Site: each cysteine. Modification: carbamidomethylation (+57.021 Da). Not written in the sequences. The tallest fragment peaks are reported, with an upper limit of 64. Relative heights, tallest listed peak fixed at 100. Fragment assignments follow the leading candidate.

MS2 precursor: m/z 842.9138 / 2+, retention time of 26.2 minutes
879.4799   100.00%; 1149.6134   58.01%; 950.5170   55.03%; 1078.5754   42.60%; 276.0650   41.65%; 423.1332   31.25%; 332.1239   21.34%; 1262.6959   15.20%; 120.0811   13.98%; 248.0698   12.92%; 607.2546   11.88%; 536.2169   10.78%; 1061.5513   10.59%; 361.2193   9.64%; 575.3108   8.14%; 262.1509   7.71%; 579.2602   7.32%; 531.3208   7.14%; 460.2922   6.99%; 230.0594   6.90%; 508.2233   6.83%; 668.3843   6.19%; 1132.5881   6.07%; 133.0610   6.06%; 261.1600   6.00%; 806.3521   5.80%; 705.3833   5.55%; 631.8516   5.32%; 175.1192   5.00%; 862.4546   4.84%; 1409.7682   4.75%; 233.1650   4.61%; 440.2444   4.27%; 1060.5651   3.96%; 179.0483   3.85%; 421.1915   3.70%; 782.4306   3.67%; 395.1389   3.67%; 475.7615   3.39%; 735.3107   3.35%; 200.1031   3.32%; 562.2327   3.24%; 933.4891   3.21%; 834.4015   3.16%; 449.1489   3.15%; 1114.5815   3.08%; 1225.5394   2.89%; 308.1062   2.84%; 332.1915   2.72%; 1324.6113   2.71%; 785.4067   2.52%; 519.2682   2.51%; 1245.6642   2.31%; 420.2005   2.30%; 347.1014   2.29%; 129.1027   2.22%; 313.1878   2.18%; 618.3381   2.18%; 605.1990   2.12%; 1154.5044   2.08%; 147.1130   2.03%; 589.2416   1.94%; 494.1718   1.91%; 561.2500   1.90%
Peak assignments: 175.12 -> y1 +R, 262.15 -> y2 +S, 361.22 -> y3 +V, 460.29 -> y4 +V, 531.32 -> y5 +A, 668.38 -> y6 +H, 782.43 -> y7 +N, 879.48 -> y8 +P, 440.24 -> y8 2+, 950.52 -> y9 +A, 475.76 -> y9 2+, 1078.58 -> y10 +Q, 1149.61 -> y11 +A, 575.31 -> y11 2+, 1262.70 -> y12 +L, 631.85 -> y12 2+, 1409.77 -> y13 +F, 705.38 -> y13 2+, 785.41 -> y14 2+ +C, 276.07 -> b2 +N[Deamidated]C, 423.13 -> b3 +F, 536.22 -> b4 +L, 607.25 -> b5 +A, 735.31 -> b6 +Q, 806.35 -> b7 +A, 1154.50 -> b10 +PNH, 1225.54 -> b11 +A, 1324.61 -> b12 +V, 862.45 -> y8-NH3, 933.49 -> y9-NH3, 1060.57 -> y10-H2O, 1061.55 -> y10-NH3, 1132.59 -> y11-NH3, 1245.66 -> y12-NH3, 589.24 -> b5-H2O, 248.07 -> a2, 395.14 -> a3, 508.22 -> a4, 579.26 -> a5, 834.40 -> p-NH3 2+, 200.10 -> internal AQ, 233.17 -> internal FL-CO, 261.16 -> internal FL, 308.11 -> internal CF, 313.19 -> internal LAQ, 420.20 -> internal APNH, 421.19 -> internal CFL, 519.27 -> internal PNHAV, 618.34 -> internal PNHAVV, 120.08 -> imm(F)
Putative peptide: N[Deamidated]CFLAQAPNHAVVSR
Chance of being right: 0.99
Calculated monoisotopic mass: 1683.8151 Da
Backbone bonds with an ion: 14 of 14
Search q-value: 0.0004

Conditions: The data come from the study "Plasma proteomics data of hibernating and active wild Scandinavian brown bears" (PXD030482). The sample was sourced from Ursus arctos arctos. Conditions of this sample: material: blood plasma (EDTA); extract: 50K MWCO filter permeate. Digest: trypsin. Data were collected with HCD fragmentation on Q Exactive HF.